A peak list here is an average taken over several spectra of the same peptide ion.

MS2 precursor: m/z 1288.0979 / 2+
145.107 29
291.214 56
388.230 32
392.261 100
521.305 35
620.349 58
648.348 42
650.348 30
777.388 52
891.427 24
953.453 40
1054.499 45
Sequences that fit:
1. (itraq4)-VSGPYENSENSNVTSESEETK(itraq4), 0.99
Modifications: an iTRAQ 4-plex tag on the N-terminus and an iTRAQ 4-plex tag on K21
Formula: C100[13C]6H167N27[15N]2O45
Monoisotopic mass: 2574.1813 Da
Cleavages seen: 10 of 20
Order not shown by the fragments: V1-G3, P4-Y5, S8-V13, S15-S17
Annotation: y1 = 291.214 | y2 = 392.261 | y3 = 521.305 | y4 = 650.348 | y7 = 953.453 | y8 = 1054.499 | b3 = 388.230 | b5 = 648.348 | b6 = 777.388 | b7 = 891.427 | a5 = 620.349 | intact tag = 145.107

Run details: Taxon: Plasmodium falciparum. The fragments were produced by HCD.